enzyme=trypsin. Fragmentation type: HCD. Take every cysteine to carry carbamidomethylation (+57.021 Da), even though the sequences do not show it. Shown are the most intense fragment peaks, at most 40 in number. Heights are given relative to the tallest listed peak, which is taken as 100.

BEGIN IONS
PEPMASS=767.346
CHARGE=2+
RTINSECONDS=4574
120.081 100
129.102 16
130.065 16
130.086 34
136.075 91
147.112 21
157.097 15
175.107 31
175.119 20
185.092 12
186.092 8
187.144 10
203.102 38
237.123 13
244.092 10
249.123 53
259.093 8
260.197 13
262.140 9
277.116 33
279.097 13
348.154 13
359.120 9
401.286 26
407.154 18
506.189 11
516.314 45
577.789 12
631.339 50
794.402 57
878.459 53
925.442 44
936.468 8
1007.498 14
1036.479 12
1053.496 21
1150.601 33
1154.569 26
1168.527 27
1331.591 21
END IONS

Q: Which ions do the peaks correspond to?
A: 175.119 [y1 +R], 401.286 [y3 +LL], 516.314 [y4 +D], 631.339 [y5 +N(deam)], 794.402 [y6 +Y], 925.442 [y7 +M], 1053.496 [y8 +Q], 1168.527 [y9 +D], 1331.591 [y10 +Y], 203.102 [b2 +TT], 1036.479 [y8-NH3], 185.092 [b2-H2O], 348.154 [b3-H2O], 175.107 [a2], 244.092 [internal-DQ], 279.097 [internal-YD], 407.154 [internal-YDQ], 136.075 [imm(Y)]

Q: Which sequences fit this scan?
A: TTYDQMYN(deam)DLLR
ID confidence: very high, 99%

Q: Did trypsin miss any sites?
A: Missed sites: 0.

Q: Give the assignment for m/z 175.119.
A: m/z 175.119 is assigned as y1, that is, the last residue (R), charge 1+.